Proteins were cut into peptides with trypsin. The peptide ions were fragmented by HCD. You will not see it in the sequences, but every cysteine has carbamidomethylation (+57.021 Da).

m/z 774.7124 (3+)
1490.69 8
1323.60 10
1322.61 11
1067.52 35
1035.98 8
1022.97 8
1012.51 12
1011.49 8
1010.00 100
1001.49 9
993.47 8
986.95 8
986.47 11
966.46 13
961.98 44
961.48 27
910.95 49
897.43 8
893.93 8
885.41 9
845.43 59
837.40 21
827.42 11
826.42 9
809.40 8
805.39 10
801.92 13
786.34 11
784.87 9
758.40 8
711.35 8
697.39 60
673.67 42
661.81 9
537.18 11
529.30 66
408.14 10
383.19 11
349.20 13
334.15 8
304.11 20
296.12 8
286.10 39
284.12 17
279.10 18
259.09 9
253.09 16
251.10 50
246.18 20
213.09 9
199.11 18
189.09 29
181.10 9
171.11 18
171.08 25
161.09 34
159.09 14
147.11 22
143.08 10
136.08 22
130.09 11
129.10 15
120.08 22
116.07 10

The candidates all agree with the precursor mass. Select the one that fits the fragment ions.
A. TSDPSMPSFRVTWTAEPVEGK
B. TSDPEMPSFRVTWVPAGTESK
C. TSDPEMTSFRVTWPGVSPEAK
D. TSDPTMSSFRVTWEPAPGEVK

Answer: D, TSDPTMSSFRVTWEPAPGEVK. Match counts for b and y ions: 7 for A, 6 for B, 6 for C and 15 for D.

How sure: 0.99
Fragment ions: y1 +K = 147.11, y2 +V = 246.18, y5 +PGE = 529.30, y7 +PA = 697.39, y7++ = 349.20, y9 +WE = 1012.51, y13++ = 758.40, y14++ +S = 801.92, y15++ +S = 845.43, y16++ +M = 910.95, y17++ +T = 961.48, y18++ +P = 1010.00, y18+++ = 673.67, y19++ +D = 1067.52, b2 +TS = 189.09, b3 +D = 304.11, y1-H2O = 129.10, y1-NH3 = 130.09, y8-NH3 = 809.40, y18-NH3++ = 1001.49, b2-H2O = 171.08, b3-H2O = 286.10, a2 = 161.09, int. PT-CO = 171.11, int. PT-H2O = 181.10, int. PT = 199.11, int. DP = 213.09, int. PGE = 284.12, int. PGEV = 383.19, Imm-F = 120.08, Imm-W = 159.09, y17++ iso1 = 961.98